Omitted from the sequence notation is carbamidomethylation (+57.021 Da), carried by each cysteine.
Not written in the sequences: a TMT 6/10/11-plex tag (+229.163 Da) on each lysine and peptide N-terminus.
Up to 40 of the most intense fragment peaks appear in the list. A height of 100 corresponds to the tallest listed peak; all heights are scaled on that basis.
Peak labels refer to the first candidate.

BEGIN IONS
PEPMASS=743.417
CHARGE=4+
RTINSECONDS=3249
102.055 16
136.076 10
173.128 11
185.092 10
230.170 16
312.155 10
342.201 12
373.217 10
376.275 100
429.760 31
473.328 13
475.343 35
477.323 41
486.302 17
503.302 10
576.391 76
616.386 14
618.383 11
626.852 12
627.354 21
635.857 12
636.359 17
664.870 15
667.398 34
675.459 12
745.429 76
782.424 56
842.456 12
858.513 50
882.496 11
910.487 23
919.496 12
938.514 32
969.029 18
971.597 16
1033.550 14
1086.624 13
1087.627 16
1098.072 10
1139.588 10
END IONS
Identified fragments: immonium E = 102.055, immonium Y = 136.076, cleaved tag = 230.170, y1+ = 376.275, y2+ = 475.343, y3+ = 576.391, b4+ = 618.383, y10-NH3++ = 635.857, y10-NH3++ 13C = 636.359, y4+ = 675.459, b12++ = 842.456, a6+ = 882.496, b6+ = 910.487, b14++ = 919.496, b15++ = 969.029, b16++ = 1033.550, b17++ = 1098.072, b18-H2O++ = 1139.588
Best candidate: ALGFYEIPFRPYPGVEETVTVK (99%)
Modifications: only the fixed ones
Chemical formula: C136[13C]8H218N28[15N]2O37
Explained intensity: 45%
Backbone bonds with an ion: 11 of 21
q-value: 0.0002
Source protein: Large ribosomal subunit protein bL9 (rplI, A0ABX6NK14)
Residues: 126-147
Observed mass: 2969.639 Da
Order not fixed by the main ion series: A1-F4, Y5-E6, I7-Y12, P13-G14

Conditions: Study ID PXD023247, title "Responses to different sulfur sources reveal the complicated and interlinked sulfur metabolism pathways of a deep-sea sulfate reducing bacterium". The sample under study is from Oceanidesulfovibrio marinus. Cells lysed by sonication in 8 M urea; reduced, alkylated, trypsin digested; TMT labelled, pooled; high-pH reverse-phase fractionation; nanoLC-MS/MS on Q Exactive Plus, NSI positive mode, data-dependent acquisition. Experimental condition: run type: fraction series; strain: CS1; material: cells. The digest was prepared with trypsin. Instrument = Q Exactive Plus; fragmentation = HCD.